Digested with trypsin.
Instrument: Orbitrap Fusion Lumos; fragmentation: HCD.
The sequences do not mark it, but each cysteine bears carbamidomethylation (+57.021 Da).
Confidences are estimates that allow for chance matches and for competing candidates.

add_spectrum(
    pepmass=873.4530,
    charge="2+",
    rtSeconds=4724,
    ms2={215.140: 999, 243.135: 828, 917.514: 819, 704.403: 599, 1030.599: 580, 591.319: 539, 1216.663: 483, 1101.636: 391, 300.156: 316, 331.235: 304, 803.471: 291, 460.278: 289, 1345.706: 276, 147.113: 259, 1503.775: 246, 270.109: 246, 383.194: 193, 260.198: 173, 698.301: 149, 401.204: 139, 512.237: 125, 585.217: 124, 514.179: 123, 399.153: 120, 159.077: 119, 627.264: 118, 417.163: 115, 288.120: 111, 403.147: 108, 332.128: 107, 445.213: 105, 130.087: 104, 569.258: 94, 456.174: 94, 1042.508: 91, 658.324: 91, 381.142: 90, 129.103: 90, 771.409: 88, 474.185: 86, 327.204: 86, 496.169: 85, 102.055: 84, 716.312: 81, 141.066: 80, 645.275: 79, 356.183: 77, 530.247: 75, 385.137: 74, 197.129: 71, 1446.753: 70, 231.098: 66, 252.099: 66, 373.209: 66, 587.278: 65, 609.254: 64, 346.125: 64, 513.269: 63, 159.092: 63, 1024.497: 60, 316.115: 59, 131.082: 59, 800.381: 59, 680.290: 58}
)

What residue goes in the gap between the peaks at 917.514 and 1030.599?
Subtraction gives 113.085, which matches the residue mass of leucine or isoleucine (L/I) (113.084).

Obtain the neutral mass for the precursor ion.
1744.891 Da = 2 × (m/z − 1.00728).

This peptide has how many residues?
Number of residues: 16.

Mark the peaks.
a(2) 215.14; b(2) 243.14; y(8) 917.51; y(6) 704.40; y(9) 1030.60; y(5) 591.32; y(11) 1216.66; y(10) 1101.64; b(3) 300.16; y(3) 331.24; y(7) 803.47; y(4) 460.28; y(12) 1345.71; y(1) 147.11; y(14) 1503.78; internal EGT-H2O 270.11; b(4)-H2O 383.19; y(2) 260.20; b(7)-H2O 698.30; b(4) 401.20; b(5)-H2O 512.24; internal GT 159.08; b(6)-H2O 627.26; internal EGTE 417.16; internal EGT 288.12; internal GTED 403.15; internal MEA 332.13; internal IMEA 445.21; y(1)-NH3 130.09; b(10) 1042.51; y(1)-H2O 129.10; internal LNV 327.20; imm(E) 102.06; b(7) 716.31; internal GT-H2O 141.07; b(6) 645.28; b(5) 530.25; y(13) 1446.75; internal TE 231.10; a(4) 373.21; internal TED 346.13; b(10)-H2O 1024.50; internal EDA 316.12; internal GT-CO 131.08

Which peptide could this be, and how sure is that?
LEGTEDALNVIMEAIK
Reliability: firm, 99%
Alternatives: none close

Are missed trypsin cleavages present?
There are none.